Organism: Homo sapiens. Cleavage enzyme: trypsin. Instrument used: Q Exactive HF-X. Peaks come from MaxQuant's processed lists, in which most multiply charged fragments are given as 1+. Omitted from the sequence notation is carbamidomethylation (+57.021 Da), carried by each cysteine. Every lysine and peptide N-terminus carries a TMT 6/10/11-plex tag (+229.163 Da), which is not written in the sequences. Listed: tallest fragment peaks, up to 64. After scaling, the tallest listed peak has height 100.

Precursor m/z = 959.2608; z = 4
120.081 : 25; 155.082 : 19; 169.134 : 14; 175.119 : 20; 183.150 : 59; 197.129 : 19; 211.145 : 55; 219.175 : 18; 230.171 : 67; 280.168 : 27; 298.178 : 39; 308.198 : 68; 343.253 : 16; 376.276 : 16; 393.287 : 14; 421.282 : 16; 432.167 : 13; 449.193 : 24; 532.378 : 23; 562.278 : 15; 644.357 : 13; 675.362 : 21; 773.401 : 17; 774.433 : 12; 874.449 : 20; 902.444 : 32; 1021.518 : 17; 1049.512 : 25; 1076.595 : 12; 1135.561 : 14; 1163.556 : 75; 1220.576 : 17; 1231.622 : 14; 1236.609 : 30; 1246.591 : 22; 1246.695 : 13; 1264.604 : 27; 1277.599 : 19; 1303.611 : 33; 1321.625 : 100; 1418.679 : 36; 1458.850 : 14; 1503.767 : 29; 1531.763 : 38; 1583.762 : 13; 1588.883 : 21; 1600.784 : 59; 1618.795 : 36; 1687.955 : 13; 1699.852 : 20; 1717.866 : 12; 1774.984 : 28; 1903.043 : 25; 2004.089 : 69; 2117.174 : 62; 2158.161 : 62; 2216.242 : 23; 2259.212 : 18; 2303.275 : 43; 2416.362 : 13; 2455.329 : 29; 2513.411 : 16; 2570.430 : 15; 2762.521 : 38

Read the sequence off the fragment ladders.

The 4+ precursor ion, m/z 959.2608, has neutral mass 3833.014 Da.

Start at 19.018 (water plus a proton) and follow the y series from the C-terminus:
y1 175.119: +156.101 = R
y3 449.193: +274.074 = a gap consistent with C(+57.02) + N
y4 562.278: +113.085 = L/I
y5 675.362: +113.084 = L/I
y6 774.433: +99.071 = V
y? 1231.622: +457.189 = a gap (residues unknown)
y? 1588.883: +357.261 = K(+229.16)
y? 1687.955: +99.072 = V
y? 1774.984: +87.029 = S
y? 1903.043: +128.059 = Q
y? 2004.089: +101.046 = T
y? 2117.174: +113.085 = L/I
y? 2216.242: +99.068 = V
y? 2303.275: +87.033 = S
y? 2416.362: +113.087 = L/I
y? 2513.411: +97.049 = P
y? 2570.430: +57.019 = G
Last y ion to whole peptide (MH+): 1263.59 = a gap (residues unknown)

b ladder, starting at 1.007 for a proton, read from the N-terminus:
b? 644.357: +643.350 = a gap (residues unknown)
b? 773.401: +129.044 = E
b? 902.444: +129.043 = E
b? 1049.512: +147.068 = F
b? 1163.556: +114.044 = N
b? 1264.604: +101.048 = T
b? 1321.625: +57.021 = G
b? 1418.679: +97.054 = P
b? 1531.763: +113.084 = L/I
b? 1618.795: +87.032 = S
b? 1717.866: +99.071 = V

These singly charged ions give only part of the sequence: <643.350>EEFNTGPLSVLTQSVK<457.189>VLL<274.074>R. Each L may be isoleucine.

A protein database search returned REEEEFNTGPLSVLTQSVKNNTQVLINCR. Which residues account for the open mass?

643.350 = (tmt)-REE (calculated 643.349)
457.189 = NNTQ (calculated 457.192)
274.074 = NC(cam) (calculated 274.074)
Peptide mass: 3833.015 Da (calculated).

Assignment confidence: confident, 99%
Matched peaks: 175.12: y1; 449.19: y3; 562.28: y4; 675.36: y5; 774.43: y6; 1231.62: y10; 1588.88: y11; 1687.96: y12; 1774.98: y13; 1903.04: y14; 2004.09: y15; 2117.17: y16; 2216.24: y17; 2303.28: y18; 2416.36: y19; 2513.41: y20; 2570.43: y21; 644.36: b3; 773.40: b4; 902.44: b5; 1049.51: b6; 1163.56: b7; 1264.60: b8; 1321.63: b9; 1418.68: b10; 1531.76: b11; 1618.80: b12; 1717.87: b13; 432.17: y3-NH3; 1246.59: b8-H2O; 1303.61: b9-H2O; 1600.78: b12-H2O; 1699.85: b13-H2O; 1021.52: b16-H2O++; 874.45: a5; 1135.56: a7; 1236.61: a8; 1503.77: a11; 155.08: internal-GP; 183.15: internal-PL-CO; 211.15: internal-PL; 280.17: internal-PLS-H2O; 298.18: internal-PLS; 120.08: F immonium; 230.17: intact tag